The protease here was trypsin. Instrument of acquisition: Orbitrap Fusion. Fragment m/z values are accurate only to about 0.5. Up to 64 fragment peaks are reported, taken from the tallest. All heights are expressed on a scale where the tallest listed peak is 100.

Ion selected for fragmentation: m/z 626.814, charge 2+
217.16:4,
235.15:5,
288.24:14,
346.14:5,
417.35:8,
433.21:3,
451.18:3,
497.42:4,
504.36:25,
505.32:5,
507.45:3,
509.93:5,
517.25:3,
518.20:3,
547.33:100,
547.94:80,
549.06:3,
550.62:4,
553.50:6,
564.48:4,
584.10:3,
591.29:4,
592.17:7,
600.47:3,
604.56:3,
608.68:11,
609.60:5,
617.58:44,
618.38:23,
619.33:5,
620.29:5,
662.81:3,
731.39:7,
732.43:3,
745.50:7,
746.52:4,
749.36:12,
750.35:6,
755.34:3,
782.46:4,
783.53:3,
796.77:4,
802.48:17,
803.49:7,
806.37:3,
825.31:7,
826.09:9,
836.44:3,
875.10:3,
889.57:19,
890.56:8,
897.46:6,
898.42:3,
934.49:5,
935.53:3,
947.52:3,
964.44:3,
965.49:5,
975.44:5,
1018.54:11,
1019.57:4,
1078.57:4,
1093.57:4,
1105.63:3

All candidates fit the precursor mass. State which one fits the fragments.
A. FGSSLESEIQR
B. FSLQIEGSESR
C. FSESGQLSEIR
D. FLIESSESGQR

C; FSESGQLSEIR. Ion types: b and y; matched: 3 for A, 6 for B, 17 for C and 7 for D.

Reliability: secure
Assignments:
217.16 b2-H2O+
235.15 b2+
288.24 y2+
346.14 b3-H2O+
417.35 y3+
433.21 b4-H2O+
451.18 b4+
504.36 y4+
505.32 y4+ M+1
600.47 y5-NH3+
731.39 b7-H2O+
745.50 y6+
746.52 y6+ M+1
749.36 b7+
750.35 b7+ M+1
802.48 y7+
803.49 y7+ M+1
836.44 b8+
889.57 y8+
890.56 y8+ M+1
947.52 b9-H2O+
965.49 b9+
1018.54 y9+
1019.57 y9+ M+1
1078.57 b10+
1105.63 y10+